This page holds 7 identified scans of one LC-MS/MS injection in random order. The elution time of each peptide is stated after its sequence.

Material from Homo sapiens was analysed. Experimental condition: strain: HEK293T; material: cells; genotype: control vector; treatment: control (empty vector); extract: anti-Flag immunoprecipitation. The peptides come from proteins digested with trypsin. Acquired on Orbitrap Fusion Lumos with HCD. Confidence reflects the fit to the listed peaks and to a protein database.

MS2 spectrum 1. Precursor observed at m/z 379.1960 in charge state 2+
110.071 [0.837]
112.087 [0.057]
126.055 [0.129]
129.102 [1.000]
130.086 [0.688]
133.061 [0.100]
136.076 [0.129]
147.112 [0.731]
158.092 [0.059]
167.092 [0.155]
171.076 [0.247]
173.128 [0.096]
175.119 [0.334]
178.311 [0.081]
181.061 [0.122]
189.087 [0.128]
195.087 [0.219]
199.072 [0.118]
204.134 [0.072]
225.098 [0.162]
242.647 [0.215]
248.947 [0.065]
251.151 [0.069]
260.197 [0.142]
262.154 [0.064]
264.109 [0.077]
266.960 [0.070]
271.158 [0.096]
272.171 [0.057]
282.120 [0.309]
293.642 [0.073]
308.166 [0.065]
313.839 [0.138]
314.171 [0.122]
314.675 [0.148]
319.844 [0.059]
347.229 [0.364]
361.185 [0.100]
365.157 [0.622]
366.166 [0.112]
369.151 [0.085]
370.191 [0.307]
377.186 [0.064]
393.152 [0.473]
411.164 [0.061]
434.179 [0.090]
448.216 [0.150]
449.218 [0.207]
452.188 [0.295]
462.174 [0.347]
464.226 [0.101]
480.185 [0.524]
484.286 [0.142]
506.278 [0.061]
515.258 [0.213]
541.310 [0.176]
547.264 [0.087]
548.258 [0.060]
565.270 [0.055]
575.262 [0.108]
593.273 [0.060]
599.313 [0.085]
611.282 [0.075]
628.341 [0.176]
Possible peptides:
  ESGHSLK: confident, 99%
Fragment annotation: 110.071 -> H immonium; 129.102 -> y1-H2O; 130.086 -> y1-NH3; 147.112 -> y1; 167.092 -> int(GH-CO); 189.087 -> a2; 195.087 -> int(GH); 199.072 -> b2-H2O; 225.098 -> int(HS); 242.647 -> y4++; 260.197 -> y2; 262.154 -> y5-H2O++; 264.109 -> int(SGH-H2O); 271.158 -> y5++; 282.120 -> int(SGH); 314.675 -> y6++; 347.229 -> y3; 369.151 -> int(SGHS); 370.191 -> parent-H2O++; 393.152 -> b4-H2O; 411.164 -> b4; 480.185 -> b5-H2O; 484.286 -> y4; 541.310 -> y5; 593.273 -> b6-H2O; 611.282 -> b6; 628.341 -> y6
RT (min): 0.1

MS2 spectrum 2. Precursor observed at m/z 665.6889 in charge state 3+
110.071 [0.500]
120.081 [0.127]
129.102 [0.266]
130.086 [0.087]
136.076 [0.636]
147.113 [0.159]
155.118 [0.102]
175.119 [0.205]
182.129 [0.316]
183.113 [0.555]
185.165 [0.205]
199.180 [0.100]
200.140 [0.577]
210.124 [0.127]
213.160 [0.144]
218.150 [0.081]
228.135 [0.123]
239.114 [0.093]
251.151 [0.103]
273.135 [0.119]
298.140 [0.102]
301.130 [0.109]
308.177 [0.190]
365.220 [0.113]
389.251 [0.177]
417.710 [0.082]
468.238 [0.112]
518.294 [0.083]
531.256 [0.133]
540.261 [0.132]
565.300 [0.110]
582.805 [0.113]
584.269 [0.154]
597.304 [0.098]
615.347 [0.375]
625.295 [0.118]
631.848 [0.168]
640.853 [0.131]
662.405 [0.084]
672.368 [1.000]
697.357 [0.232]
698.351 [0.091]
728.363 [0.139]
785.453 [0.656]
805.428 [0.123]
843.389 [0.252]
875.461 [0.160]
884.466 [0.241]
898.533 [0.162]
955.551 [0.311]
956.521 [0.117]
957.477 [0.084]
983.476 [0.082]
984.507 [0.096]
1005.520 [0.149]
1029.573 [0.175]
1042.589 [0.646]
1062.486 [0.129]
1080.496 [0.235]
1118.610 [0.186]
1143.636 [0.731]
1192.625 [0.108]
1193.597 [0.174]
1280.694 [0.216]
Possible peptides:
  QVSASELHTSGILGPETLR: confident, 99%
Fragment annotation: 110.071 -> H immonium; 175.119 -> y1; 200.140 -> a2; 210.124 -> b2-H2O; 228.135 -> b2; 239.114 -> int(HT); 251.151 -> int(LH); 298.140 -> b3-NH3; 308.177 -> y5++; 389.251 -> y3; 417.710 -> b8-H2O++; 468.238 -> b9-H2O++; 518.294 -> y4; 540.261 -> b11-H2O++; 584.269 -> b6-H2O; 615.347 -> y5; 631.848 -> y12-H2O++; 640.853 -> y12++; 672.368 -> y6; 697.357 -> b7-H2O; 785.453 -> y7; 805.428 -> y15++; 875.461 -> y17-H2O++; 884.466 -> y17++; 898.533 -> y8; 955.551 -> y9; 1042.589 -> y10; 1080.496 -> b11-NH3; 1143.636 -> y11; 1280.694 -> y12
RT (min): 39.1

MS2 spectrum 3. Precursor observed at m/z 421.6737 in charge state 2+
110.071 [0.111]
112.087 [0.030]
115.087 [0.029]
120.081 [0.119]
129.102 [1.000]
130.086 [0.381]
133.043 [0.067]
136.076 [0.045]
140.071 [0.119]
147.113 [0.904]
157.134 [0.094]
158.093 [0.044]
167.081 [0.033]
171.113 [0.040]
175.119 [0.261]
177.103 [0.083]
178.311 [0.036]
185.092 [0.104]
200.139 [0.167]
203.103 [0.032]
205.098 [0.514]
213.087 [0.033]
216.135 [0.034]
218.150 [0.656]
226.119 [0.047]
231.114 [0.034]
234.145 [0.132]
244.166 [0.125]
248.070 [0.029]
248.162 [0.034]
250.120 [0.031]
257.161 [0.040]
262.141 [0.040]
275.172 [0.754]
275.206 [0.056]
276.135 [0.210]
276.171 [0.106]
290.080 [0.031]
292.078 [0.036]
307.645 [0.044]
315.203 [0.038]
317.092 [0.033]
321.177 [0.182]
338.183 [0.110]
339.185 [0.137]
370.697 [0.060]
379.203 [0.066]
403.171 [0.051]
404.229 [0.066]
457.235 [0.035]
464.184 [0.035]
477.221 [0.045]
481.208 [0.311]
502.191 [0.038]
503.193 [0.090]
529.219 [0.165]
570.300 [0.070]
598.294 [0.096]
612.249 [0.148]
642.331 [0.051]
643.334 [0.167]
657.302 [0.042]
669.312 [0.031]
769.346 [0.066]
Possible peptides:
  ETMC[Carbamidomethyl]SSK: confident, 99%
Fragment annotation: 129.102 -> y1-H2O; 130.086 -> y1-NH3; 133.043 -> C(cam) immonium; 147.113 -> y1; 203.103 -> a2; 213.087 -> b2-H2O; 216.135 -> y2-H2O; 234.145 -> y2; 321.177 -> y3; 464.184 -> y4-NH3; 481.208 -> y4; 612.249 -> y5
RT (min): 6.3

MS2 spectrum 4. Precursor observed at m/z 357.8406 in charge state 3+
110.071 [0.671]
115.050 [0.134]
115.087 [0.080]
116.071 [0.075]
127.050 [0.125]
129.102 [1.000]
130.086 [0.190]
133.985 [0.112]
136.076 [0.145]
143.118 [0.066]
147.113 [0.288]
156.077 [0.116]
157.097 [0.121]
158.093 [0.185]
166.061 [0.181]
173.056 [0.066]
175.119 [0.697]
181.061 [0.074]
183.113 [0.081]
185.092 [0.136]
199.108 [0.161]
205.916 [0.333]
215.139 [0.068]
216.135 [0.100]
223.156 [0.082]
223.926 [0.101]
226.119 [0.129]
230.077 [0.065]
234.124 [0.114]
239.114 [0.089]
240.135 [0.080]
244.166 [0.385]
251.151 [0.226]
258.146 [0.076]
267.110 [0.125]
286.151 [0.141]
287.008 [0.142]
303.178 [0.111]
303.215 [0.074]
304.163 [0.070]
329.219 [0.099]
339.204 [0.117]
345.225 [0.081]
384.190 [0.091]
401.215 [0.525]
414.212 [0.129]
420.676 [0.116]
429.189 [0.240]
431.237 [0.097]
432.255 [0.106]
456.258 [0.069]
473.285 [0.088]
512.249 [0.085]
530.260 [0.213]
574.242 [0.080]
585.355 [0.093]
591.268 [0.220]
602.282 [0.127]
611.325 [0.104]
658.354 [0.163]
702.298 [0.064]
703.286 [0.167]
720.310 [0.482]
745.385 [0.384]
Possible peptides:
  GGDPSKEPER: confident, 99%
Fragment annotation: 115.050 -> b2; 158.093 -> y1-NH3; 175.119 -> y1; 230.077 -> b3; 286.151 -> y2-H2O; 304.163 -> y2; 384.190 -> y3-NH3; 401.215 -> y3; 512.249 -> y4-H2O; 530.260 -> y4; 658.354 -> y5; 745.385 -> y6
RT (min): 13.7

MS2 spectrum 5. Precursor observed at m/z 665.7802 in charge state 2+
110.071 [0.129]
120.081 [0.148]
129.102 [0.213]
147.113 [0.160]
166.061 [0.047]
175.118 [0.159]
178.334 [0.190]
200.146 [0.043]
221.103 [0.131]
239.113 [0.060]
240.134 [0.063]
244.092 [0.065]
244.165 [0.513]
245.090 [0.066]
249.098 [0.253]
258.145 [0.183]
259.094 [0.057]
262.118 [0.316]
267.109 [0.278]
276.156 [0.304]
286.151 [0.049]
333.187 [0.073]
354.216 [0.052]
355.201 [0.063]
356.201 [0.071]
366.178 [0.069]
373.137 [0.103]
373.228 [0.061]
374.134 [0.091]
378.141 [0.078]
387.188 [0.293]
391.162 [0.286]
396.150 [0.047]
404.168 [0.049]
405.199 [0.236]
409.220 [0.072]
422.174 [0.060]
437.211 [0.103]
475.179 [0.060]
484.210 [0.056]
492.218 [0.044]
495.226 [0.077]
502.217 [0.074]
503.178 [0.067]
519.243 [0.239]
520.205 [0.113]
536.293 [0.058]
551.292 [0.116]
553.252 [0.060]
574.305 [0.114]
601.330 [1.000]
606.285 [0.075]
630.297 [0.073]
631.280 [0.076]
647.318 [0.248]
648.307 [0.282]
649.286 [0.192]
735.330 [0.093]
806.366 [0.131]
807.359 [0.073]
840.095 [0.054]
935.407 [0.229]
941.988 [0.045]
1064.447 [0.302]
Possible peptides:
  EHEEAESGEGTR: confident, 99%
Fragment annotation: 110.071 -> H immonium; 175.118 -> y1; 239.113 -> a2; 244.092 -> int(GEG); 249.098 -> b2-H2O; 267.109 -> b2; 333.187 -> y3; 378.141 -> b3-H2O; 396.150 -> b3; 502.217 -> y5-NH3; 519.243 -> y5; 606.285 -> y6; 735.330 -> y7; 806.366 -> y8; 935.407 -> y9; 1064.447 -> y10
RT (min): 12.7

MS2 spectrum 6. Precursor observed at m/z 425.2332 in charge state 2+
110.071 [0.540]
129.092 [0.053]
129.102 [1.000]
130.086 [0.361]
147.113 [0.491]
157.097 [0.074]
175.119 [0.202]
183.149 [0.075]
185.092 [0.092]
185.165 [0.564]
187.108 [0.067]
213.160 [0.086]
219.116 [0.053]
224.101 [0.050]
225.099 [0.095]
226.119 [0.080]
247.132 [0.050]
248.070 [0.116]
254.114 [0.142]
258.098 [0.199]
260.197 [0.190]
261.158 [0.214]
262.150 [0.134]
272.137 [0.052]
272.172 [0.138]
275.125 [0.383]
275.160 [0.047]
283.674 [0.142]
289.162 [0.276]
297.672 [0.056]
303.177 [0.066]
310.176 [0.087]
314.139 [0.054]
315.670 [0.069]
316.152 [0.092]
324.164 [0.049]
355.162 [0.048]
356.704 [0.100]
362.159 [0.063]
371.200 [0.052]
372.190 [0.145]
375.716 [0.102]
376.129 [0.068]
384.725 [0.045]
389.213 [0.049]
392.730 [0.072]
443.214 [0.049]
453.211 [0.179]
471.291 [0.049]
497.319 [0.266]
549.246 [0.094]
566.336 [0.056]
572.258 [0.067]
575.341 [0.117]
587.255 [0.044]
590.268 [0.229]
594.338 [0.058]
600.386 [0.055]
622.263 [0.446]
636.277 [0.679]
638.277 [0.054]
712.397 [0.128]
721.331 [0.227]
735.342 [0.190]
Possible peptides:
  HHSVEIK: confident, 98%
Fragment annotation: 110.071 -> H immonium; 129.102 -> y1-H2O; 130.086 -> y1-NH3; 147.113 -> y1; 247.132 -> a2; 260.197 -> y2; 275.125 -> b2; 316.152 -> int(SVE); 356.704 -> y6++; 362.159 -> b3; 443.214 -> b4-H2O; 453.211 -> int(HSVE); 572.258 -> b5-H2O; 575.341 -> y5; 590.268 -> b5; 712.397 -> y6
RT (min): 12.3

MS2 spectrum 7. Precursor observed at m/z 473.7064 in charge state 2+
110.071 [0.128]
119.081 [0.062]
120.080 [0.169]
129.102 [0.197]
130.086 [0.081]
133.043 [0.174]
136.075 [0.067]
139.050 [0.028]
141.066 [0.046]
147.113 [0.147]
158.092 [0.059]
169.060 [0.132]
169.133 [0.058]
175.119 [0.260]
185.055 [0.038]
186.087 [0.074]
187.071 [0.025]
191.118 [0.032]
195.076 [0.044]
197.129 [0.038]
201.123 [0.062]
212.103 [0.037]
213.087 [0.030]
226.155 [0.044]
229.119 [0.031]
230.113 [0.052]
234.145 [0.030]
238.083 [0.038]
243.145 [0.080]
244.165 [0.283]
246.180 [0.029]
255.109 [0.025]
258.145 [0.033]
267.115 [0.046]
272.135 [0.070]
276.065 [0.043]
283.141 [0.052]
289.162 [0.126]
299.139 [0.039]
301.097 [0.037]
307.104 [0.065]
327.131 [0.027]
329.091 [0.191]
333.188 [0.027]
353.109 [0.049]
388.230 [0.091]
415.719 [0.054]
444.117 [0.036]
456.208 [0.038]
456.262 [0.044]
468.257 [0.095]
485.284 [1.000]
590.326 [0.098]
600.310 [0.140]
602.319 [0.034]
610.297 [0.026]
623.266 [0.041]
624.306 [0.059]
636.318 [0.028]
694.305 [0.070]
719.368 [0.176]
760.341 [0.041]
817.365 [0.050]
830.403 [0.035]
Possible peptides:
  EGC[Carbamidomethyl]DPVNR: confident, 99%
Fragment annotation: 133.043 -> C(cam) immonium; 158.092 -> y1-NH3; 169.060 -> b2-H2O; 169.133 -> int(PV-CO); 175.119 -> y1; 187.071 -> b2; 197.129 -> int(PV); 213.087 -> int(DP); 243.145 -> y4++; 272.135 -> y2-NH3; 276.065 -> int(C[Carbamidomethyl]D); 289.162 -> y2; 329.091 -> b3-H2O; 388.230 -> y3; 444.117 -> b4-H2O; 468.257 -> y4-NH3; 485.284 -> y4; 600.310 -> y5; 760.341 -> y6; 817.365 -> y7
RT (min): 16.5